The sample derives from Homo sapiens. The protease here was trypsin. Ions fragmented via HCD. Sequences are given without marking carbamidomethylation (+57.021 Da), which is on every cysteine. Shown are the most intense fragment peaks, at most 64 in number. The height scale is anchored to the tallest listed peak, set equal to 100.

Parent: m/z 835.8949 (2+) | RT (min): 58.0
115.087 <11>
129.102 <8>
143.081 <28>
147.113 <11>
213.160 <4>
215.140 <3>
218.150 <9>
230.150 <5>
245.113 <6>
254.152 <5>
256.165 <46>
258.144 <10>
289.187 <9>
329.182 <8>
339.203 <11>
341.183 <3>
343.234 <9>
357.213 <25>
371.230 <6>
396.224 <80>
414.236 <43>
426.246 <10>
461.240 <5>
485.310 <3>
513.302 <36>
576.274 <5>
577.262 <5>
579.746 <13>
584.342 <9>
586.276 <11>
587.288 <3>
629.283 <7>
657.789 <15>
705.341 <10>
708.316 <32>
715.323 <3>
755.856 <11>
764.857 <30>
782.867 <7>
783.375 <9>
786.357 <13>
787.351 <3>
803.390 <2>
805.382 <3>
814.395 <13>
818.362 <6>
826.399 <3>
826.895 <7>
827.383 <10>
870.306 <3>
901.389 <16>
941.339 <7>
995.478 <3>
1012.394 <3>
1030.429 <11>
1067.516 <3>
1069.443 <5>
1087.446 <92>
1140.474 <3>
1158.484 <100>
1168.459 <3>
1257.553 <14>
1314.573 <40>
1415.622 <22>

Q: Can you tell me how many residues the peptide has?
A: Number of residues: 16.

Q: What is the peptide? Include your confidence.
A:
- [+43.0058]-VLTGVAGEDAECHAAK (99%)

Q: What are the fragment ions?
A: 1158.484: y11, 1087.446: y10, 396.224: b4-H2O, 256.165: b2, 414.236: b4, 1314.573: y13, 513.302: b5, 708.316: y14++, 764.857: y15++, 143.081: b1, 357.213: b3, 1415.622: y14, 901.389: y8, 657.789: y13++, 1257.553: y12, 786.357: y7, 579.746: y11++, 1030.429: y9, 339.203: b3-H2O, 115.087: a1, 586.276: y5, 755.856: y15-H2O++, 147.113: y1, 426.246: y4, 258.144: internal-TGV, 827.383: precursor-NH3++, 289.187: y3, 584.342: b6, 218.150: y2, 329.182: internal-TGVA, 129.102: y1-H2O, 826.895: precursor-H2O++, 629.283: y12++, 371.230: internal-LTGV, 1069.443: y10-H2O, 215.140: internal-LT, 485.310: a5, 1140.474: y11-H2O, 715.323: y6

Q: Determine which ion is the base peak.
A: The peak at m/z 1158.484 belongs to y11, i.e. the last 11 residues (AGEDAECHAAK), charge 1+.

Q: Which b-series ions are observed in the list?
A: b1, b2, b3, b4, b5 and b6.